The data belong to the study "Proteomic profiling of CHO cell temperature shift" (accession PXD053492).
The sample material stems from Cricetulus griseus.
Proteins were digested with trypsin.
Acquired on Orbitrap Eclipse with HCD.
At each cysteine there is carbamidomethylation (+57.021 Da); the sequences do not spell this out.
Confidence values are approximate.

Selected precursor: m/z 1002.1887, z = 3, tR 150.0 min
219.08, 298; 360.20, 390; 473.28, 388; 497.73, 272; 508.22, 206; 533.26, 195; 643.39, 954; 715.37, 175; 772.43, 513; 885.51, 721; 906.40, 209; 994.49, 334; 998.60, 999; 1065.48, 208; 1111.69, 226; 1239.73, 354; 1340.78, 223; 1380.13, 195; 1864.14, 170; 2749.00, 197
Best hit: M(ox)AAAFNTTVAALEDELTQLILEGLINAR, probability 90%
Calculated mass: 3003.5587 Da; Precursor mass error: -4.8 ppm
What each peak is:
360.20 → y3
473.28 → y4
643.39 → y6
772.43 → y7
885.51 → y8
998.60 → y9
1111.69 → y10
1239.73 → y11
1340.78 → y12
219.08 → b2
508.22 → b5
906.40 → b9-NH3